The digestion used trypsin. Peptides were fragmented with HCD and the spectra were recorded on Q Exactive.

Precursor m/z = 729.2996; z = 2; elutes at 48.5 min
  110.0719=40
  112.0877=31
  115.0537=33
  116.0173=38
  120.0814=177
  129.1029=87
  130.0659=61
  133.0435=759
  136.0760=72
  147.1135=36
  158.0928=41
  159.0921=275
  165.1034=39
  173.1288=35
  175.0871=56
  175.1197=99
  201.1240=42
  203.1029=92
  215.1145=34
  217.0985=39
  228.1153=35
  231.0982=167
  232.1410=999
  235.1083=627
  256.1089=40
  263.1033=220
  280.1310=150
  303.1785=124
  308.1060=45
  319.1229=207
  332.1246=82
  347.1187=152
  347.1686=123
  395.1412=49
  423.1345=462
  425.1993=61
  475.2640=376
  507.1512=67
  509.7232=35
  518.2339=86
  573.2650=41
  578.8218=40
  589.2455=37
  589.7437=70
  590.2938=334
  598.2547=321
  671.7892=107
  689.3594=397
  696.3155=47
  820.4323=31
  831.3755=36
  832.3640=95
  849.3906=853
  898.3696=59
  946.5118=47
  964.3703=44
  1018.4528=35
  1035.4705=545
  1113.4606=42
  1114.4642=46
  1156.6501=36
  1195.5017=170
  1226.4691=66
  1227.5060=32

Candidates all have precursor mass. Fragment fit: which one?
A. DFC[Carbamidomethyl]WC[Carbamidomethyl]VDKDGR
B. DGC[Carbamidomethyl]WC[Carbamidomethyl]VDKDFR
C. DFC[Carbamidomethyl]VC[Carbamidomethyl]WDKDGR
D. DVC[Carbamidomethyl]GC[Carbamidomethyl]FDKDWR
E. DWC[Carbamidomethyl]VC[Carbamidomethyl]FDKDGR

Choose A, DFC[Carbamidomethyl]WC[Carbamidomethyl]VDKDGR. Series b and y, matched ions: 16 for A, 2 for B, 13 for C, 2 for D and 7 for E.

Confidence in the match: high
What each peak is: 175.1197 y1 | 232.1410 y2 | 347.1686 y3 | 475.2640 y4 | 590.2938 y5 | 689.3594 y6 | 849.3906 y7 | 425.1993 y7²⁺ | 1035.4705 y8 | 518.2339 y8²⁺ | 1195.5017 y9 | 598.2547 y9²⁺ | 671.7892 y10²⁺ | 263.1033 b2 | 423.1345 b3 | 1226.4691 b9 | 158.0928 y1-NH3 | 215.1145 y2-NH3 | 573.2650 y5-NH3 | 831.3755 y7-H2O | 832.3640 y7-NH3 | 1018.4528 y8-NH3 | 509.7232 y8-NH3²⁺ | 589.2455 y9-H2O²⁺ | 589.7437 y9-NH3²⁺ | 235.1083 a2 | 395.1412 a3 | 308.1060 int(FC[Carbamidomethyl]) | 319.1229 int(C[Carbamidomethyl]W-CO) | 347.1187 int(C[Carbamidomethyl]W) | 507.1512 int(C[Carbamidomethyl]WC[Carbamidomethyl]) | 112.0877 Imm-R-NH3 | 120.0814 Imm-F | 133.0435 Imm-C(cam) | 159.0921 Imm-W